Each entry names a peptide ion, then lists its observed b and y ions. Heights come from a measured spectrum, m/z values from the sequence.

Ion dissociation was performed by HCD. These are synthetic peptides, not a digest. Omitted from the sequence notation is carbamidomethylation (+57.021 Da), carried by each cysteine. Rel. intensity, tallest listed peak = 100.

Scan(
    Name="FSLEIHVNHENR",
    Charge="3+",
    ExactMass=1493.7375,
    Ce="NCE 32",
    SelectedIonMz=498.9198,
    peak_list=[(175.119, 10, "y_1"), (235.108, 24, "b_2"), (278.135, 3, "y_4++"), (289.162, 23, "y_2"), (335.157, 2, "y_5++"), (348.192, 1, "b_3"), (384.691, 5, "y_6++"), (413.727, 2, "b_7++"), (418.204, 12, "y_3"), (453.220, 85, "y_7++"), (477.234, 2, "b_4"), (509.762, 55, "y_8++"), (555.263, 16, "y_4"), (574.284, 43, "y_9++"), (630.826, 75, "y_10++"), (669.306, 65, "y_5"), (674.342, 100, "y_11++"), (768.375, 61, "y_6"), (905.434, 41, "y_7"), (1018.518, 9, "y_8"), (1147.560, 6, "y_9")]
)

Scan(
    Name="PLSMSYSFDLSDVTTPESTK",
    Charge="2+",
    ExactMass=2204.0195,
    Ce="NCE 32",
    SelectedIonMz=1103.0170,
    peak_list=[(147.113, 5, "y_1"), (211.144, 21, "b_2"), (248.160, 5, "y_2"), (298.176, 44, "b_3"), (335.193, 17, "y_3"), (429.217, 8, "b_4"), (464.235, 1, "y_4"), (516.249, 9, "b_5"), (561.288, 100, "y_5"), (662.336, 23, "y_6"), (763.383, 24, "y_7"), (766.344, 4, "b_7"), (862.452, 12, "y_8"), (977.479, 10, "y_9"), (1028.439, 9, "b_9"), (1064.511, 22, "y_10"), (1177.595, 13, "y_11"), (1292.622, 14, "y_12"), (1343.582, 5, "b_12"), (1439.690, 7, "y_13"), (1526.722, 12, "y_14"), (1689.785, 2, "y_15"), (1776.817, 2, "y_16")]
)

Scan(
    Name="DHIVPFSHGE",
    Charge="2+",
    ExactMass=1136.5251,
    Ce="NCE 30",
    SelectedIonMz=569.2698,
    peak_list=[(148.060, 9, "y_1"), (205.082, 2, "y_2"), (253.093, 100, "b_2"), (342.141, 18, "y_3"), (366.177, 74, "b_3"), (429.173, 12, "y_4"), (465.246, 31, "b_4"), (467.233, 5, "b_8++"), (495.743, 5, "b_9++"), (511.756, 10, "y_9++"), (576.241, 3, "y_5"), (673.294, 80, "y_6"), (709.367, 2, "b_6"), (772.362, 46, "y_7"), (885.446, 22, "y_8")]
)

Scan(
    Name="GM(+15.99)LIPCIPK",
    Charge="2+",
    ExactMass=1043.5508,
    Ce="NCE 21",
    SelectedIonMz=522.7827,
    peak_list=[(205.064, 24, "b_2"), (244.166, 9, "y_2"), (307.670, 2, "y_5++"), (318.148, 40, "b_3"), (431.232, 34, "b_4"), (494.272, 2, "y_8++"), (614.333, 100, "y_5"), (727.417, 20, "y_6"), (801.400, 7, "b_7"), (840.501, 32, "y_7")]
)

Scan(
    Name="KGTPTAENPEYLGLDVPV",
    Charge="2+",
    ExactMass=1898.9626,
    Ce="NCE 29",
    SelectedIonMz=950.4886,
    peak_list=[(215.139, 100, "y_2"), (287.171, 2, "b_3"), (314.207, 4, "y_3"), (513.249, 8, "b_10++"), (556.309, 1, "b_6"), (594.780, 18, "b_11++"), (651.322, 8, "b_12++"), (679.833, 15, "b_13++"), (685.352, 5, "b_7"), (736.375, 2, "b_14++"), (793.888, 4, "b_15++"), (799.394, 9, "b_8"), (843.423, 1, "b_16++"), (1025.490, 13, "b_10"), (1188.553, 12, "b_11"), (1301.637, 5, "b_12"), (1358.659, 3, "b_13")]
)

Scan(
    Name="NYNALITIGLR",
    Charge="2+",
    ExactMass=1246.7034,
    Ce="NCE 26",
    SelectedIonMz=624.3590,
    peak_list=[(175.119, 6, "y_1"), (278.114, 75, "b_2"), (288.203, 4, "y_2"), (345.224, 27, "y_3"), (392.156, 28, "b_3"), (458.309, 15, "y_4"), (463.194, 45, "b_4"), (559.356, 81, "y_5"), (567.338, 2, "y_10++"), (576.278, 18, "b_5"), (672.440, 97, "y_6"), (689.362, 6, "b_6"), (785.524, 71, "y_7"), (790.409, 2, "b_7"), (856.561, 53, "y_8"), (970.604, 100, "y_9")]
)

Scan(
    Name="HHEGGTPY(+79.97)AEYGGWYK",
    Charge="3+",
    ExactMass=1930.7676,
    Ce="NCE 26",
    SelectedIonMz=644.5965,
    peak_list=[(147.113, 12, "y_1"), (275.125, 10, "b_2"), (310.133, 4, "b_6++"), (310.176, 4, "y_2"), (387.184, 4, "y_6++"), (480.174, 13, "b_8++"), (515.693, 10, "b_9++"), (518.211, 3, "b_5"), (580.214, 8, "b_10++"), (610.298, 25, "y_5"), (619.258, 29, "b_6"), (657.266, 100, "y_10++"), (773.362, 31, "y_6"), (902.404, 19, "y_7"), (973.441, 15, "y_8"), (1216.471, 4, "y_9"), (1313.524, 5, "y_10")]
)

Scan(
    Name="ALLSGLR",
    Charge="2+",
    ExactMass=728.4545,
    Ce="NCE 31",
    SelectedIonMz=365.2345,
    peak_list=[(175.119, 17, "y_1"), (185.128, 21, "b_2"), (345.224, 10, "y_3"), (432.257, 63, "y_4"), (545.341, 100, "y_5"), (658.425, 4, "y_6")]
)

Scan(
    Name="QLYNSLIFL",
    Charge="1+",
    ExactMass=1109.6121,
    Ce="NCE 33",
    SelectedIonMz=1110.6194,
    peak_list=[(242.150, 100, "b_2"), (279.170, 23, "y_2"), (405.213, 74, "b_3"), (519.256, 26, "b_4"), (606.288, 43, "b_5"), (719.372, 38, "b_6"), (832.456, 9, "b_7")]
)